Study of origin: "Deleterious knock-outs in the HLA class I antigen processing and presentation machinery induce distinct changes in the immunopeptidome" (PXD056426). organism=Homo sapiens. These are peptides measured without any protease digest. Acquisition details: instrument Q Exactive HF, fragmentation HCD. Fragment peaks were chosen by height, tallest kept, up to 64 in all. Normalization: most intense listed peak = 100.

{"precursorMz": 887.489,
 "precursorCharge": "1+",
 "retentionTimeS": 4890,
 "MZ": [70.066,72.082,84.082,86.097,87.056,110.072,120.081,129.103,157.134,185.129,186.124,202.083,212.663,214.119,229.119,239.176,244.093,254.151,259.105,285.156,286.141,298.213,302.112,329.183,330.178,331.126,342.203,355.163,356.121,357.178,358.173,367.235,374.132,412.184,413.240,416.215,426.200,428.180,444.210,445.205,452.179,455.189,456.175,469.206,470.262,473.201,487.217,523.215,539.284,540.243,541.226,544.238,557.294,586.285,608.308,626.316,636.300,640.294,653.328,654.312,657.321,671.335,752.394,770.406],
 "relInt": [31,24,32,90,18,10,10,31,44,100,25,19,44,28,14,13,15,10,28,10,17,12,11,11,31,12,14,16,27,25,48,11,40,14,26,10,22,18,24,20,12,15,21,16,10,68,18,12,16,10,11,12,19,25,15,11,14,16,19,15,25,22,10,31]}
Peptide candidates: {"ALLDGSNVV": "high"}
Formula: C38H66N10O14 | Calculated monoisotopic mass: 886.4760 Da | Matched intensity: 42% | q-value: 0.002 | Protein match: Prefoldin subunit 6 (PFDN6, O15212) | Protein positions: 48-56 | Organism: Homo sapiens | Neutral mass: 886.482 Da | Order not fixed by the main ion series: A1-L2
Ion assignments: 72.082 (immonium V), 86.097 (immonium L/I), 87.056 (immonium N), 157.134 (a2), 185.129 (b2), 259.105 (int GSN), 286.141 (int LDG), 298.213 (b3), 342.203 (int LLD), 358.173 (int GSNV), 374.132 (int DGSN), 413.240 (b4), 470.262 (b5), 539.284 (b6-H2O), 557.294 (b6), 653.328 (b7-H2O), 654.312 (b7-NH3), 671.335 (b7), 752.394 (b8-H2O), 770.406 (b8)